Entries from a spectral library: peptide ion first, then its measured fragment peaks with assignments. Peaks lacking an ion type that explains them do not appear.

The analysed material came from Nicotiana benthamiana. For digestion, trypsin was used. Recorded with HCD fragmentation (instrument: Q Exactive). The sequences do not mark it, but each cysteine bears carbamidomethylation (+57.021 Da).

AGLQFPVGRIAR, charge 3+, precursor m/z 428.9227
<pre>
898.519; I=3 y8-NH3
768.487; I=10 y7
751.455; I=18 y7-NH3
654.402; I=7 y6-NH3
607.360; I=34 y11²⁺
598.848; I=7 y11-NH3²⁺
578.849; I=15 y10²⁺
555.336; I=9 y5-NH3
522.308; I=80 y9²⁺
513.795; I=39 y9-NH3²⁺
458.278; I=100 y8²⁺
449.766; I=6 y8-NH3²⁺
384.744; I=57 y7²⁺
376.232; I=9 y7-NH3²⁺
359.239; I=2 y3
336.220; I=3 y6²⁺
299.171; I=4 int GLQ
246.155; I=3 y2
242.149; I=15 b3
197.128; I=9 int PV
175.118; I=33 y1
171.112; I=5 int GL
169.133; I=13 int PV-CO
158.092; I=4 y1-NH3
157.107; I=3 y1-H2O
</pre>
P(correct): 99%

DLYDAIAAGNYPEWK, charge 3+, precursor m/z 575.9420
<pre>
1035.487; I=29 y9
964.452; I=30 y8
893.408; I=31 y7
876.386; I=20 y7-NH3
836.380; I=13 y6
762.354; I=15 b7
722.346; I=22 y5
691.330; I=25 b6
578.247; I=29 b5
559.288; I=91 y4
462.235; I=32 y3
444.220; I=17 y3-H2O
392.188; I=16 b3
350.135; I=34 int YDA
333.190; I=44 y2
229.118; I=30 b2
201.123; I=100 a2
159.091; I=27 imm W
</pre>
P(correct): 99%

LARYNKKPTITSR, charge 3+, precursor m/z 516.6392
<pre>
874.528; I=25 b7
857.496; I=4 b7-NH3
802.471; I=3 y7
746.432; I=52 b6
729.402; I=4 b6-NH3
674.384; I=100 y6
657.361; I=3 y6-NH3
656.369; I=7 y6-H2O
618.334; I=10 b5
577.332; I=19 y5
510.964; I=7 parent-NH3³⁺
510.642; I=3 parent-H2O³⁺
476.283; I=14 y4
437.768; I=25 b7²⁺
429.254; I=12 b7-NH3²⁺
428.763; I=10 b7-H2O²⁺
401.743; I=6 y7²⁺
373.718; I=3 b6²⁺
363.199; I=7 y3
341.229; I=4 b3
337.695; I=29 y6²⁺
329.182; I=4 y6-NH3²⁺
226.155; I=3 int KP
199.108; I=5 int PT
189.087; I=3 int TS
185.128; I=9 b2
181.097; I=3 int PT-H2O
175.120; I=19 y1
171.113; I=5 int PT-CO
158.093; I=3 y1-NH3
157.134; I=12 a2
</pre>
P(correct): 99%